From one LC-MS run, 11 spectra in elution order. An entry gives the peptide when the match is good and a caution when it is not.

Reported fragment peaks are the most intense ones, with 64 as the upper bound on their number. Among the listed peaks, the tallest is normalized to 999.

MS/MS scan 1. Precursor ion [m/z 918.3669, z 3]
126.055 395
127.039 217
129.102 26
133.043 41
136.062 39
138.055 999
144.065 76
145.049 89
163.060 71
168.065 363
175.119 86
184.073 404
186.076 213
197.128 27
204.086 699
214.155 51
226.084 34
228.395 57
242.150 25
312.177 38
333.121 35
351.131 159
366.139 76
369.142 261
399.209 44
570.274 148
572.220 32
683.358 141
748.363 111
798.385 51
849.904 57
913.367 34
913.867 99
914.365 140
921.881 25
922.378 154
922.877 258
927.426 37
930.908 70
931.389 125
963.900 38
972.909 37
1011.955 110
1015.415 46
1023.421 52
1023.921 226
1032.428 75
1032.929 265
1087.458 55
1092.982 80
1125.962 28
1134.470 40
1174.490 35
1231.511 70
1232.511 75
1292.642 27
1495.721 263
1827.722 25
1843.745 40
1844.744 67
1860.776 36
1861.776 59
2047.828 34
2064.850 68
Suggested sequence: QLC[+57.0215]NN[+892.3172]GSC[+57.0215]EDIGNSHR
Confidence in the match: high
Monoisotopic mass: 2752.0811 Da
Share of listed intensity explained: 44%
Stretches of unproven order: Q1-L2, C3-N5, G12-N13
Assignments:
126.055 395 unassigned
127.039 217 unassigned
129.102 26 unassigned
133.043 41 imm C(cam)
136.062 39 unassigned
138.055 999 ox HexNAc fragment
144.065 76 ox HexNAc fragment
145.049 89 unassigned
163.060 71 unassigned
168.065 363 ox HexNAc-2H2O
175.119 86 y1
184.073 404 unassigned
186.076 213 ox HexNAc-H2O
197.128 27 unassigned
204.086 699 ox HexNAc
214.155 51 a2
226.084 34 unassigned
228.395 57 unassigned
242.150 25 b2
312.177 38 y2
333.121 35 unassigned
351.131 159 unassigned
366.139 76 ox HexHexNAc
369.142 261 unassigned
399.209 44 y3
570.274 148 y5
572.220 32 unassigned
683.358 141 y6
748.363 111 unassigned
798.385 51 y7
849.904 57 unassigned
913.367 34 unassigned
913.867 99 unassigned
914.365 140 unassigned
921.881 25 unassigned
922.378 154 unassigned
922.877 258 unassigned
927.426 37 y8
930.908 70 unassigned
931.389 125 unassigned
963.900 38 unassigned
972.909 37 unassigned
1011.955 110 unassigned
1015.415 46 unassigned
1023.421 52 unassigned
1023.921 226 unassigned
1032.428 75 Y1++
1032.929 265 unassigned
1087.458 55 y9
1092.982 80 unassigned
1125.962 28 unassigned
1134.470 40 unassigned
1174.490 35 y10
1231.511 70 y11
1232.511 75 y11 isotope
1292.642 27 unassigned
1495.721 263 unassigned
1827.722 25 unassigned
1843.745 40 unassigned
1844.744 67 unassigned
1860.776 36 Y0
1861.776 59 Y0 isotope
2047.828 34 unassigned
2064.850 68 unassigned

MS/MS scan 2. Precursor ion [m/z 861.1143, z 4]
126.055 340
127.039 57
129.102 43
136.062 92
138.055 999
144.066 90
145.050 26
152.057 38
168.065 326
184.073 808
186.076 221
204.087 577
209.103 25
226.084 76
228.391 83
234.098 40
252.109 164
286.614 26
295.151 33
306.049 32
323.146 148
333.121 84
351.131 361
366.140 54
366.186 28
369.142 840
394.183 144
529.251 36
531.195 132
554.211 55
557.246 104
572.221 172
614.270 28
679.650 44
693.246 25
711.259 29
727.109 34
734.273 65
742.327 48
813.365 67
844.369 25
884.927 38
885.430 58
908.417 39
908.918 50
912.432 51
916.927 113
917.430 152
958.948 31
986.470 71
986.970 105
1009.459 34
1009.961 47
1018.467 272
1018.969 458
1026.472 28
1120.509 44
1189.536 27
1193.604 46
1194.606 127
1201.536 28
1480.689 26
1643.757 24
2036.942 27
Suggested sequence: GGHAAYGQAVNYHM[+15.9949]VNK carrying about 1607 Da of N-glycan of unsettled composition, taking the precursor as the M+2 isotope peak
Confidence in the match: high
Assignments:
126.055 340 unassigned
127.039 57 unassigned
129.102 43 y1-H2O
136.062 92 unassigned
138.055 999 ox HexNAc fragment
144.066 90 ox HexNAc fragment
145.050 26 unassigned
152.057 38 unassigned
168.065 326 ox HexNAc-2H2O
184.073 808 unassigned
186.076 221 ox HexNAc-H2O
204.087 577 ox HexNAc
209.103 25 int. HA
226.084 76 unassigned
228.391 83 unassigned
234.098 40 b3-H2O
252.109 164 b3
286.614 26 unassigned
295.151 33 a4
306.049 32 unassigned
323.146 148 b4
333.121 84 unassigned
351.131 361 unassigned
366.140 54 ox HexHexNAc
366.186 28 a5
369.142 840 unassigned
394.183 144 b5
529.251 36 a6
531.195 132 unassigned
554.211 55 unassigned
557.246 104 b6
572.221 172 unassigned
614.270 28 b7
679.650 44 unassigned
693.246 25 unassigned
711.259 29 unassigned
727.109 34 unassigned
734.273 65 unassigned
742.327 48 b8
813.365 67 b9
844.369 25 unassigned
884.927 38 unassigned
885.430 58 unassigned
908.417 39 unassigned
908.918 50 unassigned
912.432 51 b10
916.927 113 Y0++
917.430 152 Y0++ isotope
958.948 31 unassigned
986.470 71 unassigned
986.970 105 unassigned
1009.459 34 unassigned
1009.961 47 unassigned
1018.467 272 Y1++
1018.969 458 Y1++ isotope
1026.472 28 b11
1120.509 44 unassigned
1189.536 27 b12
1193.604 46 unassigned
1194.606 127 unassigned
1201.536 28 unassigned
1480.689 26 unassigned
1643.757 24 unassigned
2036.942 27 unassigned

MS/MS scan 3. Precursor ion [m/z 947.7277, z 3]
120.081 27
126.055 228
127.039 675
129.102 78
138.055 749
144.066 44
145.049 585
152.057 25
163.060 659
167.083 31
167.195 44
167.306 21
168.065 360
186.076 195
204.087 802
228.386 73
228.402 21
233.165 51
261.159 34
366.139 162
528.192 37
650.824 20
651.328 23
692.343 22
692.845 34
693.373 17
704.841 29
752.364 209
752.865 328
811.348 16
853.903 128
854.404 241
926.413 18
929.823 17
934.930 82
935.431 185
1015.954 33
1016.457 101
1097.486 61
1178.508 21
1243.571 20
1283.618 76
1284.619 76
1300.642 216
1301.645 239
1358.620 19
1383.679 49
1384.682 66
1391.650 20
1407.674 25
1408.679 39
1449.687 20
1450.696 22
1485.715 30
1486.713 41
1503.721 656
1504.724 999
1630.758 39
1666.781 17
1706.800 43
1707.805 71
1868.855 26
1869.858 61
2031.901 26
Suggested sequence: LFEEYEN[+1540.5285]KTK
Confidence in the match: high
Monoisotopic mass: 2840.1632 Da
Share of listed intensity explained: 63%
Stretches of unproven order: L1-F2, E3-E6, N7-K10
Assignments:
120.081 27 imm F
126.055 228 unassigned
127.039 675 unassigned
129.102 78 y1-H2O
138.055 749 ox HexNAc fragment
144.066 44 ox HexNAc fragment
145.049 585 unassigned
152.057 25 unassigned
163.060 659 unassigned
167.083 31 unassigned
167.195 44 unassigned
167.306 21 unassigned
168.065 360 ox HexNAc-2H2O
186.076 195 ox HexNAc-H2O
204.087 802 ox HexNAc
228.386 73 unassigned
228.402 21 unassigned
233.165 51 a2
261.159 34 b2
366.139 162 ox HexHexNAc
528.192 37 ox Hex2HexNAc
650.824 20 Y0++
651.328 23 Y0++ isotope
692.343 22 unassigned
692.845 34 unassigned
693.373 17 unassigned
704.841 29 unassigned
752.364 209 Y1++
752.865 328 Y1++ isotope
811.348 16 b6
853.903 128 Y2++
854.404 241 Y2++ isotope
926.413 18 unassigned
929.823 17 unassigned
934.930 82 Y3++
935.431 185 unassigned
1015.954 33 Y4++
1016.457 101 unassigned
1097.486 61 unassigned
1178.508 21 unassigned
1243.571 20 unassigned
1283.618 76 unassigned
1284.619 76 unassigned
1300.642 216 Y0
1301.645 239 Y0 isotope
1358.620 19 unassigned
1383.679 49 unassigned
1384.682 66 unassigned
1391.650 20 unassigned
1407.674 25 unassigned
1408.679 39 unassigned
1449.687 20 unassigned
1450.696 22 unassigned
1485.715 30 unassigned
1486.713 41 unassigned
1503.721 656 Y1
1504.724 999 Y1 isotope
1630.758 39 unassigned
1666.781 17 unassigned
1706.800 43 Y2
1707.805 71 Y2 isotope
1868.855 26 Y3
1869.858 61 unassigned
2031.901 26 unassigned

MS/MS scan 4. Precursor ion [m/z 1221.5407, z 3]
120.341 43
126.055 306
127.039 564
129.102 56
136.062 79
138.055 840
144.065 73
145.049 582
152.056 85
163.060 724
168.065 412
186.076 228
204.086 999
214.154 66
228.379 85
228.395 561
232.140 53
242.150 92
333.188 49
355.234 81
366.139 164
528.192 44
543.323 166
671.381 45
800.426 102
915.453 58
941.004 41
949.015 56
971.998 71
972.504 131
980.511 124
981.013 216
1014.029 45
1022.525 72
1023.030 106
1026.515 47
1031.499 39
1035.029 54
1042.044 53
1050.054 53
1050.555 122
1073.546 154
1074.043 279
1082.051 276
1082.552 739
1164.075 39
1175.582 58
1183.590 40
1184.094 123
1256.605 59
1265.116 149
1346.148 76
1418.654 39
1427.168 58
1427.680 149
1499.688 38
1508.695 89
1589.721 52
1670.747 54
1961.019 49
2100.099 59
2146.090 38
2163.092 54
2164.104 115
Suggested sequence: QLLVN[+1702.5813]TTM[+15.9949]KDEQPLTGR
Confidence in the match: high
Monoisotopic mass: 3661.5909 Da
Share of listed intensity explained: 41%
Stretches of unproven order: Q1-L2, V4-K9, P13-L14, G16-R17
Assignments:
120.341 43 unassigned
126.055 306 unassigned
127.039 564 unassigned
129.102 56 unassigned
136.062 79 unassigned
138.055 840 ox HexNAc fragment
144.065 73 ox HexNAc fragment
145.049 582 unassigned
152.056 85 unassigned
163.060 724 unassigned
168.065 412 ox HexNAc-2H2O
186.076 228 ox HexNAc-H2O
204.086 999 ox HexNAc
214.154 66 a2
228.379 85 unassigned
228.395 561 unassigned
232.140 53 y2
242.150 92 b2
333.188 49 y3
355.234 81 b3
366.139 164 ox HexHexNAc
528.192 44 ox Hex2HexNAc
543.323 166 y5
671.381 45 y6
800.426 102 y7
915.453 58 y8
941.004 41 unassigned
949.015 56 unassigned
971.998 71 unassigned
972.504 131 unassigned
980.511 124 Y0++
981.013 216 Y0++ isotope
1014.029 45 unassigned
1022.525 72 unassigned
1023.030 106 unassigned
1026.515 47 y9-NH3
1031.499 39 unassigned
1035.029 54 unassigned
1042.044 53 unassigned
1050.054 53 unassigned
1050.555 122 unassigned
1073.546 154 unassigned
1074.043 279 unassigned
1082.051 276 Y1++
1082.552 739 unassigned
1164.075 39 unassigned
1175.582 58 unassigned
1183.590 40 Y2++
1184.094 123 unassigned
1256.605 59 unassigned
1265.116 149 unassigned
1346.148 76 unassigned
1418.654 39 unassigned
1427.168 58 unassigned
1427.680 149 unassigned
1499.688 38 unassigned
1508.695 89 unassigned
1589.721 52 unassigned
1670.747 54 unassigned
1961.019 49 unassigned
2100.099 59 unassigned
2146.090 38 unassigned
2163.092 54 Y1
2164.104 115 Y1 isotope

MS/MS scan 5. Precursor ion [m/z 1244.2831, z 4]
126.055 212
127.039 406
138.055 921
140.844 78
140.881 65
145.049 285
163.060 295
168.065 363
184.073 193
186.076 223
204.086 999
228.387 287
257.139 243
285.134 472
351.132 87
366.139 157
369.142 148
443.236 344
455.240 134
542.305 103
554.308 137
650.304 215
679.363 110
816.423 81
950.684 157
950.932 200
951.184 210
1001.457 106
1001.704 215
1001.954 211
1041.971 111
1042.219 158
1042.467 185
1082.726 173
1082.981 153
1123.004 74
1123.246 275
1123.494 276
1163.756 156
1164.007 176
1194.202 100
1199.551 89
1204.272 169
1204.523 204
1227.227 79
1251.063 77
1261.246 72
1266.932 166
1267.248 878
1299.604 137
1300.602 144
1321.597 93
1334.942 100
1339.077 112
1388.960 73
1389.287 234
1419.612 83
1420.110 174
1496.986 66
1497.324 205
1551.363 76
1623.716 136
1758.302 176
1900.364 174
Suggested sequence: not identified

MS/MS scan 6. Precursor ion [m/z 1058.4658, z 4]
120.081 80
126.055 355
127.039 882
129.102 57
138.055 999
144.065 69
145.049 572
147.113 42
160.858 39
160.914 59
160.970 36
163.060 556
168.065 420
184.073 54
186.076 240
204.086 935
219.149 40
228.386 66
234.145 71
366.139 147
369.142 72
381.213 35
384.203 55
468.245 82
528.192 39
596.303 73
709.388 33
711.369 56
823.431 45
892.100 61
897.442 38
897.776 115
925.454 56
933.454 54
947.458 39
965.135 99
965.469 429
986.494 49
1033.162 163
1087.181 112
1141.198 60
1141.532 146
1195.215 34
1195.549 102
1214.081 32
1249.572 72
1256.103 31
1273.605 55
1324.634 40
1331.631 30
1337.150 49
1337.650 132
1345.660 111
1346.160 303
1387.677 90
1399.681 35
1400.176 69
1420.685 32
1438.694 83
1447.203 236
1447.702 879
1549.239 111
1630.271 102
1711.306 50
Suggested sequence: VFHNGRPYGKFN[+1540.5285]GTEYNIQSFSK
Confidence in the match: high
Monoisotopic mass: 4229.8322 Da
Share of listed intensity explained: 44%
Organism: Spodoptera frugiperda
Stretches of unproven order: V1-H3, N4-R6, P7-N12, G13-E15
Assignments:
120.081 80 imm F
126.055 355 unassigned
127.039 882 unassigned
129.102 57 y1-H2O
138.055 999 ox HexNAc fragment
144.065 69 ox HexNAc fragment
145.049 572 unassigned
147.113 42 y1
160.858 39 unassigned
160.914 59 unassigned
160.970 36 unassigned
163.060 556 unassigned
168.065 420 ox HexNAc-2H2O
184.073 54 unassigned
186.076 240 ox HexNAc-H2O
204.086 935 ox HexNAc
219.149 40 a2
228.386 66 unassigned
234.145 71 y2
366.139 147 ox HexHexNAc
369.142 72 unassigned
381.213 35 y3
384.203 55 b3
468.245 82 y4
528.192 39 ox Hex2HexNAc
596.303 73 y5
709.388 33 y6
711.369 56 b6
823.431 45 y7
892.100 61 unassigned
897.442 38 Y0+++
897.776 115 Y0+++ isotope
925.454 56 unassigned
933.454 54 unassigned
947.458 39 unassigned
965.135 99 Y1+++
965.469 429 unassigned
986.494 49 y8
1033.162 163 unassigned
1087.181 112 unassigned
1141.198 60 unassigned
1141.532 146 unassigned
1195.215 34 unassigned
1195.549 102 unassigned
1214.081 32 y21-NH3++
1249.572 72 unassigned
1256.103 31 unassigned
1273.605 55 y11
1324.634 40 unassigned
1331.631 30 unassigned
1337.150 49 unassigned
1337.650 132 unassigned
1345.660 111 Y0++
1346.160 303 Y0++ isotope
1387.677 90 unassigned
1399.681 35 unassigned
1400.176 69 unassigned
1420.685 32 unassigned
1438.694 83 unassigned
1447.203 236 Y1++
1447.702 879 unassigned
1549.239 111 unassigned
1630.271 102 unassigned
1711.306 50 unassigned

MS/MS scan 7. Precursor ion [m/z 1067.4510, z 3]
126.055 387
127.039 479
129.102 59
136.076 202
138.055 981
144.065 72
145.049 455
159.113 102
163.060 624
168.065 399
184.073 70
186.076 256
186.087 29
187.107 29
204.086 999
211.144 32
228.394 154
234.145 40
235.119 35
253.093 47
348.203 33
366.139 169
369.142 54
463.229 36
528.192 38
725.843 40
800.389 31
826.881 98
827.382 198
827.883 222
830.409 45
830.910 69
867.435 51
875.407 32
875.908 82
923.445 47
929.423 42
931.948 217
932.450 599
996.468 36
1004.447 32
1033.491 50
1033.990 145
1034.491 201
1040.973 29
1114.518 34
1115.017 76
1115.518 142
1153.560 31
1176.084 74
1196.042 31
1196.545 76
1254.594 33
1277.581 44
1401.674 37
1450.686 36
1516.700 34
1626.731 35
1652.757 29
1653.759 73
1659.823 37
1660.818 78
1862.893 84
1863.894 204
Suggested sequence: IPHDFTGVSWN[+1540.5285]ATSK
Confidence in the match: high
Monoisotopic mass: 3199.3338 Da
Share of listed intensity explained: 52%
Stretches of unproven order: I1-P2, F5-V8, S9-N11, A12-T13, S14-K15
Assignments:
126.055 387 unassigned
127.039 479 unassigned
129.102 59 y1-H2O
136.076 202 unassigned
138.055 981 ox HexNAc fragment
144.065 72 ox HexNAc fragment
145.049 455 unassigned
159.113 102 int. VS-CO
163.060 624 unassigned
168.065 399 ox HexNAc-2H2O
184.073 70 unassigned
186.076 256 ox HexNAc-H2O
186.087 29 int. NA
187.107 29 int. VS
204.086 999 ox HexNAc
211.144 32 b2
228.394 154 unassigned
234.145 40 y2
235.119 35 int. PH
253.093 47 int. HD
348.203 33 b3
366.139 169 ox HexHexNAc
369.142 54 unassigned
463.229 36 b4
528.192 38 ox Hex2HexNAc
725.843 40 unassigned
800.389 31 unassigned
826.881 98 unassigned
827.382 198 unassigned
827.883 222 unassigned
830.409 45 Y0++
830.910 69 Y0++ isotope
867.435 51 b8
875.407 32 unassigned
875.908 82 unassigned
923.445 47 unassigned
929.423 42 unassigned
931.948 217 Y1++
932.450 599 y9-NH3
996.468 36 unassigned
1004.447 32 unassigned
1033.491 50 y10-NH3
1033.990 145 unassigned
1034.491 201 unassigned
1040.973 29 unassigned
1114.518 34 Y3++
1115.017 76 Y3++ isotope
1115.518 142 Y3++ 2nd isotope
1153.560 31 unassigned
1176.084 74 unassigned
1196.042 31 unassigned
1196.545 76 unassigned
1254.594 33 b11
1277.581 44 unassigned
1401.674 37 unassigned
1450.686 36 unassigned
1516.700 34 unassigned
1626.731 35 unassigned
1652.757 29 unassigned
1653.759 73 unassigned
1659.823 37 Y0
1660.818 78 unassigned
1862.893 84 Y1
1863.894 204 unassigned

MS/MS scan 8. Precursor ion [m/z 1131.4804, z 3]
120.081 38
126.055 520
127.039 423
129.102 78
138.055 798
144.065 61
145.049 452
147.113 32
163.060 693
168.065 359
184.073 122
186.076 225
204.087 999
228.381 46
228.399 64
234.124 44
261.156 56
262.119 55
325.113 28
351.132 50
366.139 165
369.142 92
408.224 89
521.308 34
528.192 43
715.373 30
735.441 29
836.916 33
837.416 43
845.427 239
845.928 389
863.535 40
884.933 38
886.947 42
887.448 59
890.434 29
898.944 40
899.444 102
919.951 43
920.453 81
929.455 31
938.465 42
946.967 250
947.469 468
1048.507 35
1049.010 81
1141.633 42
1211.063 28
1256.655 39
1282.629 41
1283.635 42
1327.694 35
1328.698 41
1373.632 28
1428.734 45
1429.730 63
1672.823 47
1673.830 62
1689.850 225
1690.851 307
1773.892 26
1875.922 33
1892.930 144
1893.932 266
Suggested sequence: N[+1702.5813]FTADYDKTLIFNK
Confidence in the match: high
Monoisotopic mass: 3391.4223 Da
Share of listed intensity explained: 64%
Stretches of unproven order: N1-F2, Y6-D7, T9-L10
Assignments:
120.081 38 imm F
126.055 520 unassigned
127.039 423 unassigned
129.102 78 y1-H2O
138.055 798 ox HexNAc fragment
144.065 61 ox HexNAc fragment
145.049 452 unassigned
147.113 32 y1
163.060 693 unassigned
168.065 359 ox HexNAc-2H2O
184.073 122 unassigned
186.076 225 ox HexNAc-H2O
204.087 999 ox HexNAc
228.381 46 unassigned
228.399 64 unassigned
234.124 44 a2
261.156 56 y2
262.119 55 b2
325.113 28 unassigned
351.132 50 unassigned
366.139 165 ox HexHexNAc
369.142 92 unassigned
408.224 89 y3
521.308 34 y4
528.192 43 ox Hex2HexNAc
715.373 30 unassigned
735.441 29 y6
836.916 33 unassigned
837.416 43 unassigned
845.427 239 Y0++
845.928 389 Y0++ isotope
863.535 40 y7
884.933 38 unassigned
886.947 42 unassigned
887.448 59 unassigned
890.434 29 unassigned
898.944 40 unassigned
899.444 102 unassigned
919.951 43 unassigned
920.453 81 unassigned
929.455 31 unassigned
938.465 42 unassigned
946.967 250 Y1++
947.469 468 Y1++ isotope
1048.507 35 Y2++
1049.010 81 Y2++ isotope
1141.633 42 y9
1211.063 28 unassigned
1256.655 39 y10
1282.629 41 b11
1283.635 42 b11 isotope
1327.694 35 y11
1328.698 41 y11 isotope
1373.632 28 unassigned
1428.734 45 y12
1429.730 63 y12 isotope
1672.823 47 unassigned
1673.830 62 unassigned
1689.850 225 Y0
1690.851 307 Y0 isotope
1773.892 26 unassigned
1875.922 33 unassigned
1892.930 144 Y1
1893.932 266 Y1 isotope

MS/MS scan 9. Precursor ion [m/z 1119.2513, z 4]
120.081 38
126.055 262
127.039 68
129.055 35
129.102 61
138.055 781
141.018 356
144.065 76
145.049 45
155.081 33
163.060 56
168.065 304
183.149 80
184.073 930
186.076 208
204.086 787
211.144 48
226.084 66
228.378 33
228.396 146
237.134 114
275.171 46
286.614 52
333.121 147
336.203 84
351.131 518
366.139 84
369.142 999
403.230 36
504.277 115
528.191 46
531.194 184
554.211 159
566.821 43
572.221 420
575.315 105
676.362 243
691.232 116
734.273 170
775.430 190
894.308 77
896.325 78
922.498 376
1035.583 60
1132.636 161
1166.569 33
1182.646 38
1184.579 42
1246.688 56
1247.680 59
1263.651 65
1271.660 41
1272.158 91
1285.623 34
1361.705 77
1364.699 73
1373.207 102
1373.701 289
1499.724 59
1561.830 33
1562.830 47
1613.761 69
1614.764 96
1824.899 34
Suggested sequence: VHVSTNETLTVDNPIFVTATQQK plus an N-glycan near 1931 Da; its composition is open, taking the precursor as the M+1 isotope peak
Confidence in the match: high
Assignments:
120.081 38 imm F
126.055 262 unassigned
127.039 68 unassigned
129.055 35 unassigned
129.102 61 y1-H2O
138.055 781 ox HexNAc fragment
141.018 356 unassigned
144.065 76 ox HexNAc fragment
145.049 45 unassigned
155.081 33 unassigned
163.060 56 unassigned
168.065 304 ox HexNAc-2H2O
183.149 80 int. PI-CO
184.073 930 unassigned
186.076 208 ox HexNAc-H2O
204.086 787 ox HexNAc
211.144 48 int. PI
226.084 66 unassigned
228.378 33 unassigned
228.396 146 unassigned
237.134 114 b2
275.171 46 y2
286.614 52 unassigned
333.121 147 unassigned
336.203 84 b3
351.131 518 unassigned
366.139 84 ox HexHexNAc
369.142 999 unassigned
403.230 36 y3
504.277 115 y4
528.191 46 ox Hex2HexNAc
531.194 184 unassigned
554.211 159 unassigned
566.821 43 y10++
572.221 420 unassigned
575.315 105 y5
676.362 243 y6
691.232 116 unassigned
734.273 170 unassigned
775.430 190 y7
894.308 77 unassigned
896.325 78 unassigned
922.498 376 y8
1035.583 60 y9
1132.636 161 y10
1166.569 33 unassigned
1182.646 38 unassigned
1184.579 42 unassigned
1246.688 56 y11
1247.680 59 unassigned
1263.651 65 unassigned
1271.660 41 Y0++
1272.158 91 Y0++ isotope
1285.623 34 unassigned
1361.705 77 y12
1364.699 73 unassigned
1373.207 102 Y1++
1373.701 289 Y1++ isotope
1499.724 59 unassigned
1561.830 33 y14
1562.830 47 y14 isotope
1613.761 69 unassigned
1614.764 96 unassigned
1824.899 34 unassigned

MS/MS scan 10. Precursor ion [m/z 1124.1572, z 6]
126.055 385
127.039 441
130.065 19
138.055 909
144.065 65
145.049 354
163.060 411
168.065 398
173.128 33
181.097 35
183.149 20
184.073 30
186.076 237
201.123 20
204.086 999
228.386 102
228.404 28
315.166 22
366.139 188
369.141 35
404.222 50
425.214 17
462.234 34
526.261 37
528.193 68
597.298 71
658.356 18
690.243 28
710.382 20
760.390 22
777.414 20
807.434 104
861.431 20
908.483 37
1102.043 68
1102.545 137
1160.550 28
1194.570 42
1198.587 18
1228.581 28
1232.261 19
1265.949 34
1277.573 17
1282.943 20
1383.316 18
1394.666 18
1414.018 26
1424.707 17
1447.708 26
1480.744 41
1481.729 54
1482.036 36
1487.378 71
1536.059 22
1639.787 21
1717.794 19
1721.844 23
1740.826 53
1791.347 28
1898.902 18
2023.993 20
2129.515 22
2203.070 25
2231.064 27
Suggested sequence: no confident match

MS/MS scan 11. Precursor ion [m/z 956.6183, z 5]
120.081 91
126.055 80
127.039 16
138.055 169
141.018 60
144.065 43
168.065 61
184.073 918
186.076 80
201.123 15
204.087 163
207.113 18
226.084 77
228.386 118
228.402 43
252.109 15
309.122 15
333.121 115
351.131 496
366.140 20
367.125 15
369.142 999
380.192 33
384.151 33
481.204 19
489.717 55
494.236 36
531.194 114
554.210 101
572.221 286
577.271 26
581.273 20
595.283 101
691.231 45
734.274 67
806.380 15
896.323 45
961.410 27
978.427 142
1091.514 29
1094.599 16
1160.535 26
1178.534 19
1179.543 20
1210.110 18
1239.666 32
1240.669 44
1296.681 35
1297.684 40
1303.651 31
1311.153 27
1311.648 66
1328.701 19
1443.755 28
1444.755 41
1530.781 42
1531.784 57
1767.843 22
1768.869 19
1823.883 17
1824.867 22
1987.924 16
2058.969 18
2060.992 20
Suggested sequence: unidentified

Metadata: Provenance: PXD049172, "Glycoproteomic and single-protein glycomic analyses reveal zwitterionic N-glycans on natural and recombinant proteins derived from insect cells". Species listed for the study: Spodoptera frugiperda and Trichoplusia ni. Sf9 cells grown 4 days in plain IPL-41 medium, lysed in urea, reduced, alkylated and trypsin-digested; C18-SPE cleanup, then IP-HILIC (TSK-Amide 80) glycopeptide fractionation; data-dependent nanoLC-ESI-MS/MS on an Orbitrap Exploris 480. Sample details: strain: Sf9; material: whole cell lysate; medium: IPL-41 medium without additives; time: 4 days; extract: tryptic glycopeptides, IP-HILIC enriched; fraction: IP-HILIC fraction 35. Protease: trypsin. Instrument of acquisition: Orbitrap Exploris 480.